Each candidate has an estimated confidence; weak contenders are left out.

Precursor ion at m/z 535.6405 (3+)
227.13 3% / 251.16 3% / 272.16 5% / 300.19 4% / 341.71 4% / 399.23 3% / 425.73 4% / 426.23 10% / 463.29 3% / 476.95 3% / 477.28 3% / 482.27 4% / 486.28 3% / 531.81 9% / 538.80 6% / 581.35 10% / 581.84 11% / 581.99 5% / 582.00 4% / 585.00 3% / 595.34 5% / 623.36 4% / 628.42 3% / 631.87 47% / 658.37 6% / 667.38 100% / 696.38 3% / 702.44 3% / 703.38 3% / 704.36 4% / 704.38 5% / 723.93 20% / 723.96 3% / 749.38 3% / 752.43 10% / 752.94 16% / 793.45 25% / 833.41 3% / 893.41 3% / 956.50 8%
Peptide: TGIATVVLGAYDLRR, near certain, 99%
Modifications: none; Molecular formula: C71H121N21O21; Theoretical neutral mass: 1603.9046 Da; Error: -3.1 ppm; Cleavages seen: 8 of 14; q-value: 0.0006; Protein: Azurocidin (AZU1, A0AAA9RU90); Position in protein: 280-294; Neutral mass: 1603.900 Da; Specificity: one end was not made by the enzyme
Peak labels: 667.38 y12²⁺, 631.87 y11²⁺, 723.93 y13²⁺, 752.94 y14²⁺ M+1, 581.84 y10²⁺ M+1, 426.23 b5-H2O, 581.35 y10²⁺, 752.43 y14²⁺, 531.81 y9²⁺, 658.37 y12-H2O²⁺, 272.16 b3, 704.38 y5-H2O, 482.27 y8²⁺, 425.73 y7²⁺, 623.36 y11-NH3²⁺, 833.41 y7-NH3

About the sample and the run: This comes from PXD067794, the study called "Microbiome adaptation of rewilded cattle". The sample comes from Bos taurus. Sample details: material: feces; setting: rewilded free-ranging herd, forest and coastal foraging; extract: microbial cell protein, in-gel tryptic digest. Protein cleavage by trypsin. For these measurements the instrument was timsTOF Pro.